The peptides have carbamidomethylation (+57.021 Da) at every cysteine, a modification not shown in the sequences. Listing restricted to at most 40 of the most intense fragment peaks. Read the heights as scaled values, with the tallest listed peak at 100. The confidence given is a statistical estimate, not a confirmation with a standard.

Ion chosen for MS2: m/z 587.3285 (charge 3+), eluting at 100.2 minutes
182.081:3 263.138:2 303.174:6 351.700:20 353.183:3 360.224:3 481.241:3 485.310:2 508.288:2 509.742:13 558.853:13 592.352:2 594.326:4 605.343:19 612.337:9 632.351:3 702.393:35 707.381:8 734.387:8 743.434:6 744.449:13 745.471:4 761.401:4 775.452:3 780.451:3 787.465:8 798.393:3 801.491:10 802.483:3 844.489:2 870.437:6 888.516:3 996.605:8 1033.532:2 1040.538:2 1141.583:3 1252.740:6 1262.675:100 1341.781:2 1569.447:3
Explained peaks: y6 at 702.393 | y6^2+ at 351.700 | y5 at 605.343 | b5 at 612.337 | y5^2+ at 303.174 | b5-H2O at 594.326 | b3-H2O at 353.183 | b4-H2O at 481.241 | y4 at 508.288
Sequence: ELQQLLFSVPPGYLR (prob. 90%)
Formula: C83H130N20O22
Calculated monoisotopic mass: 1758.9669 Da
Mass error: -1.8 ppm
Intensity explained: 29%
Cleavages seen: 4 of 14
Protein: Schlafen family member 11 (SLFN11, Q7Z7L1)
Species: Homo sapiens
Measured neutral mass: 1758.964 Da
Order not shown by the fragments: E1-L5, L6-V9, G12-R15

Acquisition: Sample from Homo sapiens. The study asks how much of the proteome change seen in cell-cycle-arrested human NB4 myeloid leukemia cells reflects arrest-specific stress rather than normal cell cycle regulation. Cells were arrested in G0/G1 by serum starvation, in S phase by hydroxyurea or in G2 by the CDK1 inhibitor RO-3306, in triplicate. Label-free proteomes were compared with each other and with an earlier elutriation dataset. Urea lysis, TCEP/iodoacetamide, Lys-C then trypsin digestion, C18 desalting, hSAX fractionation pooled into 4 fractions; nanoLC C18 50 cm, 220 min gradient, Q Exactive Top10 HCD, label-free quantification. Digest: trypsin. Fragmentation technique: HCD.